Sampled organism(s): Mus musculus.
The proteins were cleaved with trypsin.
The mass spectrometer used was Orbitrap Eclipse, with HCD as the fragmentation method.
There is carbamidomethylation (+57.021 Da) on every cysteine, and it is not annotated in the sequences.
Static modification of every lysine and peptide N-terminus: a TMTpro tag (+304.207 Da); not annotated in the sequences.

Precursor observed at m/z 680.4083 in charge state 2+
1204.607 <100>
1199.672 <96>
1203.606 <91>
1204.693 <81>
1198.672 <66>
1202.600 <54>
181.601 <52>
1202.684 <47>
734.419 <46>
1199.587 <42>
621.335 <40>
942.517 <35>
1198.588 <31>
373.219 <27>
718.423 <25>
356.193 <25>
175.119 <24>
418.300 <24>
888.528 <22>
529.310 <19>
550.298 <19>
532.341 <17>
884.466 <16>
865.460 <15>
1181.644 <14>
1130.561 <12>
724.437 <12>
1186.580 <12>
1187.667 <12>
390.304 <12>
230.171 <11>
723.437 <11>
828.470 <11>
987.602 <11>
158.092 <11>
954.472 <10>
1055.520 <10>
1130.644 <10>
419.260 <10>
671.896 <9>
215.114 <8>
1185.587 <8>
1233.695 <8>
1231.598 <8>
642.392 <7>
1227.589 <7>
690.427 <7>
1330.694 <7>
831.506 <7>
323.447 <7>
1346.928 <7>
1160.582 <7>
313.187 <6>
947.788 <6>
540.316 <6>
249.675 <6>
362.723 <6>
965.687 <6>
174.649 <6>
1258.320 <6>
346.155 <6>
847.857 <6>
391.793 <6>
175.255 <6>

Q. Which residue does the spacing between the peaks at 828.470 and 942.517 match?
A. The residue matching the gap of 114.047 is asparagine (N), residue mass 114.043.

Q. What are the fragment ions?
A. 175.119 -> y1; 373.219 -> y3; 529.310 -> y5; 642.392 -> y6; 828.470 -> y7; 942.517 -> y8; 418.300 -> b1; 532.341 -> b2; 718.423 -> b3; 831.506 -> b4; 888.528 -> b5; 987.602 -> b6; 158.092 -> y1-NH3; 356.193 -> y3-NH3; 313.187 -> y6-NH3++; 390.304 -> a1; 690.427 -> a3; 671.896 -> p-NH3++

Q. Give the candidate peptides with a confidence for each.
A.
#1 LNWIGVPTR | 99%

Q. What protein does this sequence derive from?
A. 6-phosphofructo-2-kinase/fructose-2,6-bisphosphatase 4 (Pfkfb4, Q6DTY7), residues 63 to 71.

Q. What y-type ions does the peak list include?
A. y1, y3, y5, y6, y7 and y8.